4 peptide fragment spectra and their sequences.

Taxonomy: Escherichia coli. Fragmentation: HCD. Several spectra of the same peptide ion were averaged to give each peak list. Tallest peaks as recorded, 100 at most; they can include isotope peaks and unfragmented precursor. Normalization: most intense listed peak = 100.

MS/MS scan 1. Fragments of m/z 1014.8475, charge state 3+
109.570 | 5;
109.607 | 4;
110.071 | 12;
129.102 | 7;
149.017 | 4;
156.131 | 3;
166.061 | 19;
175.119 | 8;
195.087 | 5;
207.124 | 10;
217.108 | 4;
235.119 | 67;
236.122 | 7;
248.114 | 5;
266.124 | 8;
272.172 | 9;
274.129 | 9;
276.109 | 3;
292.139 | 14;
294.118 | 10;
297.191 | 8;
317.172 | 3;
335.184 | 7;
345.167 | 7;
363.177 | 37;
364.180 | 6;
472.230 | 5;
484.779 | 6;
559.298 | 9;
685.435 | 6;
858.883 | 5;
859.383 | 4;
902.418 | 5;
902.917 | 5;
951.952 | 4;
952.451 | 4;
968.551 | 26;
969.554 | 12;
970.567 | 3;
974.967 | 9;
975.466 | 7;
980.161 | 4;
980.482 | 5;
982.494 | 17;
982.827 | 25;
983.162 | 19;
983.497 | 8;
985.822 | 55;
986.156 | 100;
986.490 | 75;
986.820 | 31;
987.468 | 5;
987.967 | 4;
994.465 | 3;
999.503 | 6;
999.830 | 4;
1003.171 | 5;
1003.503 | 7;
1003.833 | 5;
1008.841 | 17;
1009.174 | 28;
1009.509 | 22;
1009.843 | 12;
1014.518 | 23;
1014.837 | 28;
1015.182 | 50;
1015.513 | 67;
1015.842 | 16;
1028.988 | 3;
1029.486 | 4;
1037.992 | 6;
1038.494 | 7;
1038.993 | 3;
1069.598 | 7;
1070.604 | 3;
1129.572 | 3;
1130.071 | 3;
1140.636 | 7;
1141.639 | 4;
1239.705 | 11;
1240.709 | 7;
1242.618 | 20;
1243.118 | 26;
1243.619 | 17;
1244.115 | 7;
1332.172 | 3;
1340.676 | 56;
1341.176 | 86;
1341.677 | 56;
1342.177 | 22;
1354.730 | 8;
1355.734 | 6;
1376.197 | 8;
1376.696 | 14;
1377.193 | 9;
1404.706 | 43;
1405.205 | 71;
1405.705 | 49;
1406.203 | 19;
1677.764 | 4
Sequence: PHGAPVPENFRLEEDDVATPGEGQVLLR [0.90]
Fragment assignments: 110.071 = immonium H, 175.119 = y1, 195.087 = HG internal, 207.124 = a2, 217.108 = b2-H2O, 235.119 = b2, 236.122 = b2 isotope, 266.124 = HGA internal, 274.129 = b3-H2O, 292.139 = b3, 335.184 = a4, 345.167 = b4-H2O, 363.177 = b4, 364.180 = b4 isotope, 484.779 = y9++, 559.298 = b6, 685.435 = y6, 902.418 = b16++, 902.917 = b16++ isotope, 951.952 = b17++, 952.451 = b17++ isotope, 968.551 = y9, 969.554 = y9 isotope, 970.567 = y9 2nd isotope, 982.494 = y27+++, 982.827 = y27+++ isotope, 983.162 = y27+++ 2nd isotope, 983.497 = y27+++ 3rd isotope, 987.468 = b18++, 987.967 = b18++ isotope, 1008.841 = p-H2O+++, 1009.174 = p-H2O+++ isotope, 1009.509 = p-H2O+++ 2nd isotope, 1009.843 = p-H2O+++ 3rd isotope, 1014.837 = p+++, 1015.182 = p+++ isotope, 1015.513 = p+++ 2nd isotope, 1015.842 = p+++ 3rd isotope, 1028.988 = b19-H2O++, 1029.486 = b19-H2O++ isotope, 1037.992 = b19++, 1038.494 = b19++ isotope, 1038.993 = b19++ 2nd isotope, 1069.598 = y10, 1070.604 = y10 isotope, 1129.572 = y20++, 1130.071 = y20++ isotope, 1140.636 = y11, 1141.639 = y11 isotope, 1239.705 = y12, 1240.709 = y12 isotope, 1242.618 = y22++, 1243.118 = y22++ isotope, 1243.619 = y22++ 2nd isotope, 1244.115 = y22++ 3rd isotope, 1332.172 = y24-NH3++, 1340.676 = y24++, 1341.176 = y24++ isotope, 1341.677 = y24++ 2nd isotope, 1342.177 = y24++ 3rd isotope, 1354.730 = y13, 1355.734 = y13 isotope, 1376.197 = y25++, 1376.696 = y25++ isotope, 1377.193 = y25++ 2nd isotope, 1404.706 = y26++, 1405.205 = y26++ isotope, 1405.705 = y26++ 2nd isotope, 1406.203 = y26++ 3rd isotope

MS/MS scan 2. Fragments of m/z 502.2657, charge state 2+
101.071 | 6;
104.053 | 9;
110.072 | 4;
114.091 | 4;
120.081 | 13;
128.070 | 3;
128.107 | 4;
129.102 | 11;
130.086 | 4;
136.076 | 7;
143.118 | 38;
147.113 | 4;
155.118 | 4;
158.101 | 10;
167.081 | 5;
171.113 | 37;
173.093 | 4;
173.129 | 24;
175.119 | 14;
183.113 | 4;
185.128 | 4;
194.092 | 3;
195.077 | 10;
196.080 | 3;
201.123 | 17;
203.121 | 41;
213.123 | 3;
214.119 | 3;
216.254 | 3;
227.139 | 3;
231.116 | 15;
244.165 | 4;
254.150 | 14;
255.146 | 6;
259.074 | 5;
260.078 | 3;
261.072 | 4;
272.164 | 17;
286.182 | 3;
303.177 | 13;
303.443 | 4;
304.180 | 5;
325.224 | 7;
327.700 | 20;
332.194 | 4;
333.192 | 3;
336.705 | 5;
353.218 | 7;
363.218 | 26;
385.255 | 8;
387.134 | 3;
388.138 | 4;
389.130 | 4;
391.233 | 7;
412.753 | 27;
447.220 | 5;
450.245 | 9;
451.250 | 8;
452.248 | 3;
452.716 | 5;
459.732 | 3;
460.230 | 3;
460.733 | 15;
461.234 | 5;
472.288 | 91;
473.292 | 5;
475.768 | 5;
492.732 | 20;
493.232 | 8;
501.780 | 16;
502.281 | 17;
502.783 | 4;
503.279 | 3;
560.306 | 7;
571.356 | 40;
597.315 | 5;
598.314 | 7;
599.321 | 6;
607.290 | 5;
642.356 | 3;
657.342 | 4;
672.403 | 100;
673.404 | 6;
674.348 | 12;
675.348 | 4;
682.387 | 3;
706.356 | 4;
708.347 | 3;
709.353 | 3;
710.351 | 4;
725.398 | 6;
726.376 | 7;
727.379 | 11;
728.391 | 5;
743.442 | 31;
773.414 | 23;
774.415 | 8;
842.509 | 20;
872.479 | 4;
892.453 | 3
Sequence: MVVNIDNAK [0.90]
Fragment assignments: 104.053 = immonium M, 129.102 = y1-H2O, 130.086 = y1-NH3, 147.113 = y1, 201.123 = y2-NH3, 203.121 = a2, 231.116 = b2, 332.194 = y3, 447.220 = y4, 560.306 = y5, 674.348 = y6, 675.348 = y6 isotope, 773.414 = y7, 774.415 = y7 isotope, 872.479 = y8

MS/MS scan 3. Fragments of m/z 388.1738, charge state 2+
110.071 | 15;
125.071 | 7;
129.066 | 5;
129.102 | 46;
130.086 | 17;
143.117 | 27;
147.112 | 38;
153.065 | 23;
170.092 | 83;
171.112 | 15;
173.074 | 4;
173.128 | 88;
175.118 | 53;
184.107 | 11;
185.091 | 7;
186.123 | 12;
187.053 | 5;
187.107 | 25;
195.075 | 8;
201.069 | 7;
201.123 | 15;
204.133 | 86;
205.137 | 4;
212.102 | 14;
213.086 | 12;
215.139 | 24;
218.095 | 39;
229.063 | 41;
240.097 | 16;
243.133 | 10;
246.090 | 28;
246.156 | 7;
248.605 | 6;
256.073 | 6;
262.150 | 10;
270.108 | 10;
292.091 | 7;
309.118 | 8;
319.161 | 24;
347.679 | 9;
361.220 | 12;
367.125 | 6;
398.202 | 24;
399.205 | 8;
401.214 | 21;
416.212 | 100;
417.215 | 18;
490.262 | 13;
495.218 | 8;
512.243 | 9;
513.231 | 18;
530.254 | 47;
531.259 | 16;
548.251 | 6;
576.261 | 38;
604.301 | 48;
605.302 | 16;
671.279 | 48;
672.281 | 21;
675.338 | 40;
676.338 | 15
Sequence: NMNPDGK [0.99]
Fragment assignments: 129.102 = y1-H2O, 130.086 = y1-NH3, 147.112 = y1, 186.123 = y2-H2O, 187.107 = y2-NH3, 204.133 = y2, 205.137 = y2 isotope, 218.095 = a2, 229.063 = b2-NH3, 246.090 = b2, 270.108 = PDG internal, 319.161 = y3, 398.202 = y4-H2O, 399.205 = y4-H2O isotope, 416.212 = y4, 417.215 = y4 isotope, 512.243 = y5-H2O, 513.231 = y5-NH3, 530.254 = y5, 531.259 = y5 isotope

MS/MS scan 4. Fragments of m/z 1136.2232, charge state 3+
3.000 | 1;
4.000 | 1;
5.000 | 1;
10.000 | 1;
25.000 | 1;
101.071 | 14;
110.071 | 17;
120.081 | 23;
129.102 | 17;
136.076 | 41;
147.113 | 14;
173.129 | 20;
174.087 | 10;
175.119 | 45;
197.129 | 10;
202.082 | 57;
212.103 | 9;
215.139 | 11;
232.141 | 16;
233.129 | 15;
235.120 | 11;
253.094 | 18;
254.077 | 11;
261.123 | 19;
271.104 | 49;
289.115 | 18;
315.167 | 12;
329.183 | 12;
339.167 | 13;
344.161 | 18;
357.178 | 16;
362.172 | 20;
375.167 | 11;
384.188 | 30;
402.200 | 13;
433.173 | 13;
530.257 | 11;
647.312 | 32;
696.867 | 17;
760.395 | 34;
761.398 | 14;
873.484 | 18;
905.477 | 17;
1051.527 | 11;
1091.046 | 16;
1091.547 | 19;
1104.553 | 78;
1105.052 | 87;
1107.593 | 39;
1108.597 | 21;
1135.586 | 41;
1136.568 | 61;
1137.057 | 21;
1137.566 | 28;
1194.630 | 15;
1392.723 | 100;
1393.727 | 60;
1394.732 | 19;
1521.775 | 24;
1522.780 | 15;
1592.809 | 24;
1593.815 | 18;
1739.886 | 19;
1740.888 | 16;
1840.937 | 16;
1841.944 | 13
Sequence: NSSLQLDYATVNPYTFAEPTSPHIISAQEGR [0.99]
Fragment assignments: 101.071 = immonium Q, 110.071 = immonium H, 120.081 = immonium F, 136.076 = immonium Y, 174.087 = a2, 175.119 = y1, 202.082 = b2, 212.103 = NP internal, 232.141 = y2, 235.120 = PH internal, 261.123 = a3, 271.104 = b3-H2O, 289.115 = b3, 315.167 = TVN internal, 329.183 = SLQ internal, 344.161 = y3-NH3, 357.178 = QLD internal, 362.172 = PYT internal, 375.167 = NPY internal, 384.188 = b4-H2O, 402.200 = b4, 530.257 = b5, 647.312 = y6, 696.867 = y13++, 760.395 = y7, 761.398 = y7 isotope, 873.484 = y8, 1107.593 = y10, 1108.597 = y10 isotope, 1194.630 = y11, 1392.723 = y13, 1393.727 = y13 isotope, 1394.732 = y13 2nd isotope, 1521.775 = y14, 1522.780 = y14 isotope, 1592.809 = y15, 1593.815 = y15 isotope, 1739.886 = y16, 1740.888 = y16 isotope, 1840.937 = y17, 1841.944 = y17 isotope